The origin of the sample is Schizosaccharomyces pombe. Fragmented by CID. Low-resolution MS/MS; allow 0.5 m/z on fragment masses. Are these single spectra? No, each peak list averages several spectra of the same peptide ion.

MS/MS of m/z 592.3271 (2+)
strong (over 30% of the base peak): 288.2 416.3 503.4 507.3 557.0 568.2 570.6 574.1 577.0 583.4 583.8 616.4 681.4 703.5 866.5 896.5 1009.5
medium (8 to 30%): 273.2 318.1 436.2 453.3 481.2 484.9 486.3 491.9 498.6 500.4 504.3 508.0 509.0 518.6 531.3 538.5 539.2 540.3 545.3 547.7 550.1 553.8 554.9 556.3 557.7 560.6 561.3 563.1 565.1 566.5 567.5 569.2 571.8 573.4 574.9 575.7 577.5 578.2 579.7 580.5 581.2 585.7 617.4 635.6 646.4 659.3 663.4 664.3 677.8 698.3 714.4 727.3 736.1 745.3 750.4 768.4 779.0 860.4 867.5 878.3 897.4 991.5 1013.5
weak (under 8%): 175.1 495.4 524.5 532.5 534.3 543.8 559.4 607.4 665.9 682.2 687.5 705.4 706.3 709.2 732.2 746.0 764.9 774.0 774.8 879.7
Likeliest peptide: GLFYSISQLR, 0.99
Modified residues: none
Chemical formula: C55H86N14O15
Calculated mass: 1182.6397 Da
Backbone bonds with an ion: 8 of 9
Species: Schizosaccharomyces pombe
Order not shown by the fragments: G1-L2
Annotation: 175.1 is y1+ | 288.2 is y2+ | 318.1 is b3+ | 416.3 is y3+ | 453.3 is a4+ | 481.2 is b4+ | 486.3 is y4-NH3+ | 503.4 is y4+ | 504.3 is y4+ isotope | 507.3 is y8++ | 568.2 is b5+ | 583.4 is parent-H2O++ | 616.4 is y5+ | 617.4 is y5+ isotope | 663.4 is b6-H2O+ | 664.3 is b6-H2O+ isotope | 681.4 is b6+ | 703.5 is y6+ | 750.4 is b7-H2O+ | 768.4 is b7+ | 866.5 is y7+ | 867.5 is y7+ isotope | 896.5 is b8+ | 897.4 is b8+ isotope | 991.5 is b9-H2O+ | 1009.5 is b9+ | 1013.5 is y8+